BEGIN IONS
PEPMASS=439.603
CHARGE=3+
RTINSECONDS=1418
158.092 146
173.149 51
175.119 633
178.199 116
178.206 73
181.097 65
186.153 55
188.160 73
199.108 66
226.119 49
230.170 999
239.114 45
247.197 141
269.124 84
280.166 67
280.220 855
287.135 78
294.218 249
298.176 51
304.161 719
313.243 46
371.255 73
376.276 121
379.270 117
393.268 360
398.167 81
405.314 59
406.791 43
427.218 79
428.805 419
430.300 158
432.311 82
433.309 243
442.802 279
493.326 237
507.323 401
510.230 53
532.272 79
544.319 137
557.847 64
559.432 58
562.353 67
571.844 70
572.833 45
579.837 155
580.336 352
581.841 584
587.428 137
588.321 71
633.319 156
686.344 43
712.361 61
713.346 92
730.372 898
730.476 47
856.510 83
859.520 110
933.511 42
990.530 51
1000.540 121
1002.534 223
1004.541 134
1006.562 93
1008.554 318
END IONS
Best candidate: [TMT6plex]-K[TMT6plex]PTVEER - very strong
Mods: a TMT 6/10/11-plex tag on the N-terminus and a TMT 6/10/11-plex tag on K1 | Chemical formula: C52[13C]8H103N13[15N]2O17 | Matched intensity: 48% | Bond coverage: 6 of 6 | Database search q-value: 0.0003 | From protein: E3 SUMO-protein ligase RanBP2 (Ranbp2, Q9ERU9)
Ions assigned: tag ion (230.170), y6 (730.372), y2 (304.161), y1 (175.119), b5²⁺ (507.323), b3²⁺ (393.268), b4²⁺ (442.802), b1²⁺ (294.218), y5 (633.319), y1-NH3 (158.092), b1 (587.428), y6-NH3 (713.346), int PTVE (427.218), y4 (532.272), y2-NH3 (287.135), b6²⁺ (571.844), int PTV-H2O (280.166), y6-H2O (712.361), a1 (559.432), int PTV (298.176)

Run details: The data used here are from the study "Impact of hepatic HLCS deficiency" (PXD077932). In terms of species, the sample is from Mus musculus. Conditions of this sample: run type: fraction series; material: liver; genotype: Hlcs floxed; time: 24 h fasted; tmt mix: eGFP-injected control and iCre-injected Hlcs liver knockout; fraction: 3. Digestion of the proteins employed trypsin. MS2 spectra: HCD, acquired on Orbitrap Fusion Lumos.